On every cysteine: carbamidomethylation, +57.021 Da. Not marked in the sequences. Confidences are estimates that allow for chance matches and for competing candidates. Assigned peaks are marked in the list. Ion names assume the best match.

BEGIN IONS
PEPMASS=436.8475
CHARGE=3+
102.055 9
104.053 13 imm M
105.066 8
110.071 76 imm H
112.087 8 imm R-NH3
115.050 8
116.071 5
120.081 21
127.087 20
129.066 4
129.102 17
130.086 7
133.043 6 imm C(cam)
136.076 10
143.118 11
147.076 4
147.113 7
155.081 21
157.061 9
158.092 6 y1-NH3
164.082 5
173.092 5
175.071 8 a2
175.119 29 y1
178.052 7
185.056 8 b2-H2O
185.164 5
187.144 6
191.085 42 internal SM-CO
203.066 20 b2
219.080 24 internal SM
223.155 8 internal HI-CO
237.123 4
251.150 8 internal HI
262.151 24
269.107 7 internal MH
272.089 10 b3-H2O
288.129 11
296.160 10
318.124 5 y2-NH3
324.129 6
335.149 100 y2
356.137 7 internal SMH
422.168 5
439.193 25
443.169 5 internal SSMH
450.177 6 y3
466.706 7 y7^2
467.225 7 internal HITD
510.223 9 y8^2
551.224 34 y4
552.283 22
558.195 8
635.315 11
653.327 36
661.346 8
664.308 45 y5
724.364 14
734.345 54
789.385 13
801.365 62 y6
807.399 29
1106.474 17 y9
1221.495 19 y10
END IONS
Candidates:
#1 SN[+0.9840]SSMHITDCR, 95%
Precursor error: -2.1 ppm
Intensity explained: 56%
Bonds covered: 10 of 10
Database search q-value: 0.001
Protein: Ribonuclease pancreatic (RNASE1, P07998)
Residues: 103-113
Measured neutral mass: 1307.521 Da
Residues the ladder does not order: none

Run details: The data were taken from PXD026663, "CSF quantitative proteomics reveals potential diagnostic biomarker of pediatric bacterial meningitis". Organism of origin: Homo sapiens. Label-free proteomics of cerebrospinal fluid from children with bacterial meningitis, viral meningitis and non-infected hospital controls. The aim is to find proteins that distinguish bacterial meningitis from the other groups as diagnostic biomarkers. CSF 50 ul, RapigestSF denaturation, DTT reduction, IAM alkylation, overnight trypsin digestion, desalting; nanoLC (EASY-nLC 1000) Q Exactive Plus, 120 min gradient, DDA HCD. Experimental condition: material: cerebrospinal fluid. The peptides come from proteins digested with trypsin. Peaks come from MaxQuant's processed lists, in which most multiply charged fragments are given as 1+.